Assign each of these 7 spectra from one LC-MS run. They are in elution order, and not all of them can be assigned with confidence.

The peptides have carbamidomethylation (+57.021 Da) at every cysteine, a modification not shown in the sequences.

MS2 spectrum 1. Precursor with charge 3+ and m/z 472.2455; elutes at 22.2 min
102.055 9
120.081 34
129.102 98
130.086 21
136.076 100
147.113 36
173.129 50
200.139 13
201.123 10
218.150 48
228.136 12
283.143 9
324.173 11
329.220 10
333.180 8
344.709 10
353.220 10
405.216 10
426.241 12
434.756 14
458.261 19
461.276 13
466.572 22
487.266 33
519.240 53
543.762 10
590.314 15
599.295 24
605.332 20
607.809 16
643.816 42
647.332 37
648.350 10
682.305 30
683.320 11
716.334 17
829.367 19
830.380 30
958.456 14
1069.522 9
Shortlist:
- KSLKEFYGEDAK [fairly confident, 95%]
Protein match: Aldehyde dehydrogenase, dimeric NADP-preferring (ALDH3A1, P30838)
Peak assignments: imm. Y = 136.076, y1-18 = 129.102, y5 = 519.240, y2 = 218.150, y11(2+) = 643.816, y1 = 147.113, imm. F = 120.081, y6 = 682.305, b10(2+) = 599.295, p-17(3+) = 466.572, y1-17 = 130.086, y7 = 829.367, int. SLKE = 458.261, y2-18 = 200.139, int. KEF = 405.216, y2-17 = 201.123, y9(2+) = 543.762, b3 = 329.220, imm. E = 102.055, y3 = 333.180

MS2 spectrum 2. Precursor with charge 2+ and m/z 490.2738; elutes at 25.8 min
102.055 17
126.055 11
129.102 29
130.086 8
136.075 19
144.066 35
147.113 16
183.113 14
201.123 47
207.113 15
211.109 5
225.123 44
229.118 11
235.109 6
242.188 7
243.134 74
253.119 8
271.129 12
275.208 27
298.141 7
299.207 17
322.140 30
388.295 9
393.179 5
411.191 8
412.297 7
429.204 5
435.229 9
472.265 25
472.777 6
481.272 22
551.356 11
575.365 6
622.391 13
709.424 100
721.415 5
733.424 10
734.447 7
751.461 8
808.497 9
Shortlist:
- [Acetyl]-EVSAYIKK [confident, 99%]
Protein match: Elongation factor 1-alpha 2 (EEF1A2, Q05639)
Peak assignments: y6 = 709.424, a2 = 243.134, a1 = 144.066, int. SAY = 322.140, y1-18 = 129.102, y2 = 275.208, p-18(2+) = 481.272, imm. Y = 136.075, imm. E = 102.055, y1 = 147.113, int. AY-28 = 207.113, y5 = 622.391, b2 = 271.129, y4 = 551.356, y7 = 808.497, y3 = 388.295, y1-17 = 130.086, b4-18 = 411.191, b2-18 = 253.119, int. IK = 242.188, int. AY = 235.109, b4 = 429.204

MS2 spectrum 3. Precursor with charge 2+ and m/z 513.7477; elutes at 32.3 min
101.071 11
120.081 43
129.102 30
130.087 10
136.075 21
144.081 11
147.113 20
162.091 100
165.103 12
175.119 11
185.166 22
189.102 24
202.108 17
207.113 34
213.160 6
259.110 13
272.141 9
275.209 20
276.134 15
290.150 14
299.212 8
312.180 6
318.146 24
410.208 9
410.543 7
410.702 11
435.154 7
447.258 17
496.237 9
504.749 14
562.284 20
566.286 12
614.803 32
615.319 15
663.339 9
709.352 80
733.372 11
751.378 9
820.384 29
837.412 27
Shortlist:
- [Acetyl]-FQFDGDKK [confident, 99%]
Protein match: 6-phosphogluconate dehydrogenase, decarboxylating (PGD, P52209)
Peak assignments: a1 = 162.091, y6 = 709.352, imm. F = 120.081, y1-18 = 129.102, y7-17 = 820.384, y7 = 837.412, b2 = 318.146, y1 = 147.113, y2 = 275.209, y5 = 562.284, y4 = 447.258, int. QF = 276.134, a2 = 290.150, p-18(2+) = 504.749, imm. Q = 101.071, y1-17 = 130.087, y7-18(2+) = 410.208, int. FDGD = 435.154

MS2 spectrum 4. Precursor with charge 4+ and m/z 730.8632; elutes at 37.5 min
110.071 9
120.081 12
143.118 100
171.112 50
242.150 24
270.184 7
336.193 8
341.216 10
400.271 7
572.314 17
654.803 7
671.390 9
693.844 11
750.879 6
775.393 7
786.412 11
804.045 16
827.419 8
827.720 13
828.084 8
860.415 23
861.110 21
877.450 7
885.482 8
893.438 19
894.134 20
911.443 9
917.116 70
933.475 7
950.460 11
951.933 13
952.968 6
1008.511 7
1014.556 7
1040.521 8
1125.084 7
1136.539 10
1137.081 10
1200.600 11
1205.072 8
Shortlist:
- AVAVVAHQQLSEGEHYWEVDVGDKPR selected as M+1 [fairly confident, 90%]
Protein match: Tripartite motif-containing protein 72 (TRIM72, Q6ZMU5)
Peak assignments: a2 = 143.118, y24(3+) = 917.116, b2 = 171.112, b3 = 242.150, b16(2+) = 860.415, y23(3+) = 893.438, y5 = 572.314, y16(2+) = 951.933, y10 = 1200.600, y7 = 786.412, b4 = 341.216, y19(2+) = 1136.539, imm. H = 110.071, y6 = 671.390, y8 = 885.482, y6(2+) = 336.193, y20(2+) = 1205.072, y3 = 400.271, int. VAV = 270.184, y12(2+) = 750.879

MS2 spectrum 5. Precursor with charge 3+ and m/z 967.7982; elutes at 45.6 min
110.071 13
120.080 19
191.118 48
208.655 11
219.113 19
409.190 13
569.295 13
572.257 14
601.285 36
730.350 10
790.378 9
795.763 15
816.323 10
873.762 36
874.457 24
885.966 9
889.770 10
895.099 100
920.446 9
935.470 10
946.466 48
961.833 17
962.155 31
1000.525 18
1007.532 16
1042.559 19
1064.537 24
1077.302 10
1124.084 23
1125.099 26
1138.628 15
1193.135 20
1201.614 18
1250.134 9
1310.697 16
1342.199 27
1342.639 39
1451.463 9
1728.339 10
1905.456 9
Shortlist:
- AFPSDHYAIESQLQLHGLNIEESM[Oxidation]R [tentative, 60%]
- something else [tentative, 40%]
Peak assignments: y23(3+) = 895.099, a2 = 191.118, p-64(3+) = 946.466, y10(2+) = 601.285, b2 = 219.113, imm. F = 120.080, imm. H = 110.071, y3 = 409.190, b13(2+) = 730.350

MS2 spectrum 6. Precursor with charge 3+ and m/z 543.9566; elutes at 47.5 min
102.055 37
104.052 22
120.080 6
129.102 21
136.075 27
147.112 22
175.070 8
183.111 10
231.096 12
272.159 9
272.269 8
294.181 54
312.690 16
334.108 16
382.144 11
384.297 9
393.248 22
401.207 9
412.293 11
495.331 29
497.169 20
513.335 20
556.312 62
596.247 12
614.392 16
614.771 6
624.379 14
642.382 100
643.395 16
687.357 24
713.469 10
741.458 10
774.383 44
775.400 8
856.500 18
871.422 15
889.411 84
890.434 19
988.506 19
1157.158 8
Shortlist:
- KLGLTEVDSMYVFK [confident, 99%]
Protein match: Calsequestrin-1 (CASQ1, P31415)
Peak assignments: b6 = 642.382, y7 = 889.411, y4 = 556.312, y2 = 294.181, y6 = 774.383, imm. E = 102.055, b5-18 = 495.331, imm. Y = 136.075, y5 = 687.357, imm. M = 104.052, y3 = 393.248, y1 = 147.112, y1-18 = 129.102, b5 = 513.335, int. DSMY = 497.169, int. DSM = 334.108, b6-18(2+) = 312.690, b6-18 = 624.379, int. TE = 231.096, int. SMY = 382.144, b4 = 412.293, b7 = 741.458, a4 = 384.297, int. GLT = 272.159, imm. F = 120.080

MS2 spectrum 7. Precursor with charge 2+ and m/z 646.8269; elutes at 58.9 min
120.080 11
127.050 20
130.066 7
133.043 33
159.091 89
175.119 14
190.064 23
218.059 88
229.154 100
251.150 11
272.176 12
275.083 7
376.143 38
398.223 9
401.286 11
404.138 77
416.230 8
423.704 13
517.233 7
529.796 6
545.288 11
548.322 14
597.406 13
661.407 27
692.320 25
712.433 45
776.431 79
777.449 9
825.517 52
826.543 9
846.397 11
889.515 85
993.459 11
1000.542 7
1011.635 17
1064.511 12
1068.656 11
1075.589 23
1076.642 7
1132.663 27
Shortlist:
- CGWLDLM[Oxidation]ILR [confident, 99%]
Protein match: Adenylosuccinate synthetase isozyme 1 (ADSS1, Q8N142)
Peak assignments: imm. W = 159.091, b2 = 218.059, y7 = 889.515, y6 = 776.431, b3 = 404.138, y7-64 = 825.517, y6-64 = 712.433, a3 = 376.143, a1 = 133.043, y5 = 661.407, a2 = 190.064, y8 = 1075.589, y1 = 175.119, y4 = 548.322, y5-64 = 597.406, y3 = 401.286

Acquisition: Sample origin: Homo sapiens. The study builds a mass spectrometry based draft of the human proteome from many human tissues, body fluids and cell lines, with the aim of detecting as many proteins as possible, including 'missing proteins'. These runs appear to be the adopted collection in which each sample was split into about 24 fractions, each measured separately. Cleaved with trypsin. Ions fragmented via HCD.